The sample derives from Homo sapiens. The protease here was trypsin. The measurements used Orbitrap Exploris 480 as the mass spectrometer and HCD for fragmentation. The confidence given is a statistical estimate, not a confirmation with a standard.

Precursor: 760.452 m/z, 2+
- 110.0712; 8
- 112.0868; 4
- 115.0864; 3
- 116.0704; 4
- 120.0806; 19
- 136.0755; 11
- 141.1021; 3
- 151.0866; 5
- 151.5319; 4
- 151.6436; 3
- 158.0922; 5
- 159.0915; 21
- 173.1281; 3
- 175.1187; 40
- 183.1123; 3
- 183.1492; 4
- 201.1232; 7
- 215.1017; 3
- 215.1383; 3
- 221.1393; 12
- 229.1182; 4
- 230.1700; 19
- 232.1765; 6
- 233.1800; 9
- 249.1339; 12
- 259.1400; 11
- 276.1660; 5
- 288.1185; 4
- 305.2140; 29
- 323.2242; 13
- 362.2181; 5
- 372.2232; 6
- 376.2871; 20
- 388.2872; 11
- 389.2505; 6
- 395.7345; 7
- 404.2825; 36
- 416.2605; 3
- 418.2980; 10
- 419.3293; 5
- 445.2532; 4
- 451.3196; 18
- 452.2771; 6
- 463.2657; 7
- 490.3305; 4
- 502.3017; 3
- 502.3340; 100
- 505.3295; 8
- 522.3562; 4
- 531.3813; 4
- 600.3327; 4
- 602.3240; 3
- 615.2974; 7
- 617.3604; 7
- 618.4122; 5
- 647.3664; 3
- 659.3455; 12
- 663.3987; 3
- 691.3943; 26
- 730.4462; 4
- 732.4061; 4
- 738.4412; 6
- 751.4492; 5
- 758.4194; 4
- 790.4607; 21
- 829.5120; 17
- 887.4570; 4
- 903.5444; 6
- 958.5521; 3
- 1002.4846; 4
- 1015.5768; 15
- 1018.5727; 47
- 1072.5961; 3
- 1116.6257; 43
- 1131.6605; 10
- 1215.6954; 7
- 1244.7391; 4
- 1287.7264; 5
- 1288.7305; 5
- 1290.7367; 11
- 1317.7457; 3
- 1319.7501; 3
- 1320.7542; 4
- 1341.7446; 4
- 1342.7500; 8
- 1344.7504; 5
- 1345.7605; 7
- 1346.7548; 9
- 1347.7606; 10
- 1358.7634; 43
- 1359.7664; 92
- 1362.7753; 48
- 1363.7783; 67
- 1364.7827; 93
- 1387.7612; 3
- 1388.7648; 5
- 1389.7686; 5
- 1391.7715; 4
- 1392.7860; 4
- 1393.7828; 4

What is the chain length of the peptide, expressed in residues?
The peptide has 11 residues.

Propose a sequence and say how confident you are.
(tmtpro)-VTGEVLDILTR, 99%

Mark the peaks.
112.0868: imm. R-NH3, 158.0922: y1-NH3, 175.1187: y1, 259.1400: y2-NH3, 276.1660: y2, 288.1185: int(TGE), 305.2140: intact tag, 372.2232: y3-NH3, 376.2871: a1, 389.2505: y3, 404.2825: b1, 502.3340: y4, 505.3295: b2, 600.3327: y5-NH3, 617.3604: y5, 663.3987: a4, 691.3943: b4, 730.4462: y6, 751.4492: precursor-H2O^2, 790.4607: b5, 829.5120: y7, 903.5444: b6, 958.5521: y8, 1015.5768: y9, 1018.5727: b7, 1116.6257: y10, 1131.6605: b8, 1244.7391: b9

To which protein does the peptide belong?
Flotillin-1 (FLOT1, O75955), residues 393 to 403.

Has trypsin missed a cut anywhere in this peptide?
Missed cleavages: none.